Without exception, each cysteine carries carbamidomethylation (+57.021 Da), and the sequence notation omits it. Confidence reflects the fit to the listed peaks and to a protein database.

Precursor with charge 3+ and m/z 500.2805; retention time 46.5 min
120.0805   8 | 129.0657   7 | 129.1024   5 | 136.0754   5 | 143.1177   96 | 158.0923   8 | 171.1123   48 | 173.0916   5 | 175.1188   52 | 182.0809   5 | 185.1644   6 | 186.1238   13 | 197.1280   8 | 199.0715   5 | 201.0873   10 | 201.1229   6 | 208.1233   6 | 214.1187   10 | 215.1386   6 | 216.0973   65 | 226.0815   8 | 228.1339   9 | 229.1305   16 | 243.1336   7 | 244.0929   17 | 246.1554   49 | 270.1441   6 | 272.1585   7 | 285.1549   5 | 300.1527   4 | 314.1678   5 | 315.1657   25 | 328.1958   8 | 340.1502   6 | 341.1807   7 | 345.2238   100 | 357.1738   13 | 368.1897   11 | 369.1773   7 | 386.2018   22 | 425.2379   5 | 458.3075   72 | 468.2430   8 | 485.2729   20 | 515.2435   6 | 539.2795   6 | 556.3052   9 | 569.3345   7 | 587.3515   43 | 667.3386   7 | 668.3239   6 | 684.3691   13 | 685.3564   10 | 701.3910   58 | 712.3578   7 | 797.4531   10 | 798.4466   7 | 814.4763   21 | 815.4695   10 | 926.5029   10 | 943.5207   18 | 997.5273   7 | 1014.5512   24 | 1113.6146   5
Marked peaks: a2 143.12, y1-NH3 158.09, b2 171.11, int. AE-CO 173.09, y1 175.12, int. NV-CO 186.12, int. AE 201.09, int. VT 201.12, int. NV 214.12, int. EL-CO 215.14, int. TN 216.10, int. NE-H2O 226.08, int. LN 228.13, y2-NH3 229.13, int. EL 243.13, int. NE 244.09, y2 246.16, b3 272.16, int. NVA 285.15, int. VAE 300.15, int. AEL 314.17, int. VTN 315.17, y3-NH3 328.20, y3 345.22, int. ELN 357.17, b4-H2O 368.19, b4-NH3 369.18, b4 386.20, y4 458.31, b5-NH3 468.24, b5 485.27, b6-NH3 539.28, b6 556.31, y5-H2O 569.33, y5 587.35, b7-H2O 667.34, b7-NH3 668.32, y6-NH3 684.37, b7 685.36, y6 701.39, y7-NH3 797.45, y7 814.48, y8-NH3 926.50, y8 943.52, y9-NH3 997.53, y9 1014.55, y10 1113.61
Top candidate: AVTNVAELNELVAR
Estimated confidence: 0.99
Runners-up: none
Modified residues: none
Error: +3.0 ppm
Intensity explained: 90%
Bonds covered: 12 of 13
Observed mass: 1497.820 Da

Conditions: Protease for the digest: trypsin. Instrument: Q Exactive, HCD.